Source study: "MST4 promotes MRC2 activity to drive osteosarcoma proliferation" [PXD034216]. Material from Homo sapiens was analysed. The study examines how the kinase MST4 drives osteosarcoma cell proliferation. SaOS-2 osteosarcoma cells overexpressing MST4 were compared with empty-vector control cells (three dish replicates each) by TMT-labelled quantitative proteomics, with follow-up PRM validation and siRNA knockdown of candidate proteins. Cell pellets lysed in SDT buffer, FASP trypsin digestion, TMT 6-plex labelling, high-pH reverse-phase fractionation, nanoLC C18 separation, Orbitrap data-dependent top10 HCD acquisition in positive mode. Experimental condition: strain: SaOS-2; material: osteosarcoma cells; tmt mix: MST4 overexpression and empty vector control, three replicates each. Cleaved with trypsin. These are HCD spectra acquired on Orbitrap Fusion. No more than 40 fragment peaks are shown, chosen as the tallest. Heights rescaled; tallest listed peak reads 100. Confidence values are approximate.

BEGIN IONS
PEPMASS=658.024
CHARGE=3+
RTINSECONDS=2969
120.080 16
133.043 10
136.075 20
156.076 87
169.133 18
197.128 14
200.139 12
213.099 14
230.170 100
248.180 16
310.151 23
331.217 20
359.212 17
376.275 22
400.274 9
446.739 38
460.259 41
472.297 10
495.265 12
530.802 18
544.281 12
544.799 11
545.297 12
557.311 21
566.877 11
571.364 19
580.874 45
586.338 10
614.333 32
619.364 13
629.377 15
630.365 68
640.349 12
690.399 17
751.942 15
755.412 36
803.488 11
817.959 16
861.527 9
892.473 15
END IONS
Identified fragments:
120.080 → imm F
133.043 → imm C(cam)
156.076 → y1
213.099 → y2
230.170 → whole tag
310.151 → y3
331.217 → a1
359.212 → b1
472.297 → b2
580.874 → b6 2+
619.364 → b3
690.399 → b4
751.942 → b9 2+
803.488 → b5
ID: [TMT6plex]-ELFALK[TMT6plex]PMNC[Carbamidomethyl]PGH [near certain]
Elemental formula: C83[13C]8H144N20[15N]2O22S2; Calculated monoisotopic mass: 1971.0476 Da; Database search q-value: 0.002; Protein match: Threonine--tRNA ligase 1, cytoplasmic (TARS1, P26639); Position in protein: 404-416; Taxon: Homo sapiens; Observed mass: 1971.050 Da; Specificity: one end was not made by the enzyme